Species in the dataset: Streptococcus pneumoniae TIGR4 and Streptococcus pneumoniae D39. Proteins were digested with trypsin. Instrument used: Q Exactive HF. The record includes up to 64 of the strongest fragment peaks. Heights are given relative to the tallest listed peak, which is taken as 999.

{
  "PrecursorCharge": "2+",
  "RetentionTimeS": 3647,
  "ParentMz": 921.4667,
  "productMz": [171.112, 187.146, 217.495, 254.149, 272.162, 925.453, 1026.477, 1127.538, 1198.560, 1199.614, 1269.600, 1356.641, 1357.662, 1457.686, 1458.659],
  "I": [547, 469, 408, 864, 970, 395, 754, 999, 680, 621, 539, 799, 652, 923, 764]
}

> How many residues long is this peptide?
It has 17 residues.

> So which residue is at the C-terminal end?
Arginine (R).

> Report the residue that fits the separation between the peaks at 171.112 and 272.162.
The two peaks differ by 101.050; this matches threonine (T), residue mass 101.048.

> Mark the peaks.
1127.538 is y9 | 272.162 is b3 | 1457.686 is y13 | 254.149 is b3-H2O | 1356.641 is y12 | 1026.477 is y8 | 1198.560 is y10 | 171.112 is b2 | 1269.600 is y11 | 925.453 is y7

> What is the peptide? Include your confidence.
  GITITSAATTAQWNNHR 0.99

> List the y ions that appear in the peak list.
y7, y8, y9, y10, y11, y12 and y13.

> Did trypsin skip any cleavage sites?
None were missed.

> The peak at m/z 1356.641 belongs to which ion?
m/z 1356.641: y12, the last 12 residues (SAATTAQWNNHR), charge 1+.

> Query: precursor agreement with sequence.
The mass error is +0.5 ppm, as the calculated m/z is 921.4663.